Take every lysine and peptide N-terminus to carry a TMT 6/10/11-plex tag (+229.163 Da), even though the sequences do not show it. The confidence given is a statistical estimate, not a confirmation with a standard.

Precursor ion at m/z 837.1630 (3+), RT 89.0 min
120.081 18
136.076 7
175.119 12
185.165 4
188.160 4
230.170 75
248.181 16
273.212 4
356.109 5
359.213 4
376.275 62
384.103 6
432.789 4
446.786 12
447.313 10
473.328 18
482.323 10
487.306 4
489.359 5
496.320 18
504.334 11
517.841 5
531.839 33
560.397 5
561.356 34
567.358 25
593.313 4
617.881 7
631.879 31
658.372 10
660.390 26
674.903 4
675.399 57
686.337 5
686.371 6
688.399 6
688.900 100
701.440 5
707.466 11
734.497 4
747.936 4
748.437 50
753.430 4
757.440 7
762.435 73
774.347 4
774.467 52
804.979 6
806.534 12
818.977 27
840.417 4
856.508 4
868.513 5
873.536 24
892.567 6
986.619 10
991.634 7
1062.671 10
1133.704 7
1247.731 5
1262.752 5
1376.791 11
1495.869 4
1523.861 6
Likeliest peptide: FKGTVAAEGGFLVVNGQK
Match probability: 99%
Modifications: only the fixed ones; Elemental formula: C107[13C]12H192N25[15N]3O30; Theoretical neutral mass: 2508.4673 Da; Precursor mass error: -0.0 ppm; Matched intensity: 76%; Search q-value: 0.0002; Order taken from the database: F1-K2, G3-T4
Marked peaks:
120.081 F immonium
230.170 whole tag
376.275 y1
446.786 b4²⁺
487.306 y2-NH3
496.320 b5²⁺
504.334 y2
531.839 b6²⁺
561.356 y3
567.358 b7²⁺
631.879 b8²⁺
658.372 y4-NH3
660.390 b9²⁺
675.399 y4
688.900 b10²⁺
734.497 b2
753.430 b11-H2O²⁺
757.440 y5-NH3
762.435 b11²⁺
774.467 y5
818.977 b12²⁺
856.508 y6-NH3
868.513 b13²⁺
873.536 y6
892.567 b4
986.619 y7
991.634 b5
1062.671 b6
1133.704 b7
1247.731 y10
1262.752 b8
1376.791 b10
1495.869 a11
1523.861 b11

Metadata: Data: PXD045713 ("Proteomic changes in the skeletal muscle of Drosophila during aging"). The biological source of the sample is Drosophila melanogaster. Experimental condition: run type: fraction series; strain: w1118; material: thorax (skeletal muscle), male; mixed conditions: age 1 week and 8 weeks; fraction: 13. The digestion used trypsin. Mass spectrometer Orbitrap Fusion, fragmentation HCD.